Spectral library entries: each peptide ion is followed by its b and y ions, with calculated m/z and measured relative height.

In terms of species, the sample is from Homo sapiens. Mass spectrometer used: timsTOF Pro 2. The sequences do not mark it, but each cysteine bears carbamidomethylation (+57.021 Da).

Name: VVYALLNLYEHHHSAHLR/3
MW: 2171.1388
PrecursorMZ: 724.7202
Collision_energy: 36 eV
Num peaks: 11
199.1441 70 b2
362.2074 88 b3
659.4127 49 b6
720.3900 63 y6
757.3740 88 y12(2+)
886.5397 7 b8
905.9766 100 y15(2+)
987.5083 63 y16(2+)
994.5078 44 y8
1123.5504 47 y9
1513.7407 79 y12

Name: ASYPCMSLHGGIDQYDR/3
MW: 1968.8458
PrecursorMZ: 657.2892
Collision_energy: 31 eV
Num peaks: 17
453.2092 32 y3
524.2230 27 b9(2+)
530.7440 30 y9(2+)
581.2678 68 y4
630.8020 49 y11(2+)
696.2947 31 y5
696.3223 100 y12(2+)
776.3376 66 y13(2+)
809.3788 25 y6
824.8640 89 y14(2+)
866.4003 28 y7
906.3956 50 y15(2+)
923.4218 33 y8
949.9116 47 y16(2+)
1060.4806 47 y9
1173.5647 8 y10
1260.5968 30 y11

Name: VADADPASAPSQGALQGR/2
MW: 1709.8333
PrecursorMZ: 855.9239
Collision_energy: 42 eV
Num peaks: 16
286.1397 56 b3
357.1768 37 b4
360.1990 68 y3
472.2038 46 b5
473.2831 44 y4
601.3416 46 y6
640.2937 26 b7
727.3257 17 b8
729.4002 69 y7
798.3629 26 b9
816.4323 27 y8
913.4850 100 y9
984.5221 25 y10
1071.5542 31 y11
1110.5062 36 b12
1239.6440 33 y13

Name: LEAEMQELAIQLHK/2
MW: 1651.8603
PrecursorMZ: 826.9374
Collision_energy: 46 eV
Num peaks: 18
243.1339 56 b2
284.1717 37 y2
314.1711 52 b3
397.2558 69 y3
443.2137 50 b4
525.3143 51 y4
574.2542 41 b5
638.3984 100 y5
702.3127 51 b6
709.4355 46 y6
822.5196 55 y7
831.3553 52 b7
944.4393 30 b8
951.5622 41 y8
1015.4765 66 b9
1079.6207 24 y9
1210.6613 62 y10
1410.7410 38 y12